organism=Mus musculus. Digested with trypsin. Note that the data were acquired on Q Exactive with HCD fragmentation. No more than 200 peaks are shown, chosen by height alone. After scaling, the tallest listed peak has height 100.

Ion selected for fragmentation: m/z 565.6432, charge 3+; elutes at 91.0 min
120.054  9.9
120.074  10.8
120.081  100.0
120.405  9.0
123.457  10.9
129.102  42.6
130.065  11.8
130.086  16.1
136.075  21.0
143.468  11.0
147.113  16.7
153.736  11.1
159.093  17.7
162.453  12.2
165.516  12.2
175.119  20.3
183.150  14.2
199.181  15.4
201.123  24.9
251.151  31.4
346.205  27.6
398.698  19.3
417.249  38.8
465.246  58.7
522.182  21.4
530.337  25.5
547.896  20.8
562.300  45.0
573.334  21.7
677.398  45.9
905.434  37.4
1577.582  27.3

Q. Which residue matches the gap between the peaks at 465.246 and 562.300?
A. Difference 97.054, in line with proline (P) (residue mass 97.053).

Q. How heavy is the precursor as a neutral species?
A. Applying (m/z − 1.00728) × 3 yields 1693.908 Da.

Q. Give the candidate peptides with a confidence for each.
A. HLVDPIDDIFLAAQK
Confidence: near certain

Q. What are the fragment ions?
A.
mz,ion
147.113,y(1)
346.205,y(3)
417.249,y(4)
530.337,y(5)
677.398,y(6)
251.151,b(2)
465.246,b(4)
562.300,b(5)
905.434,b(8)
129.102,y(1)-18
130.086,y(1)-17
120.081,imm. F

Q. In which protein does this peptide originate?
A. D-glutamate cyclase, mitochondrial (Dglucy, Q8BH86), residues 456 to 470.

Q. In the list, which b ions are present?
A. b2, b4, b5 and b8.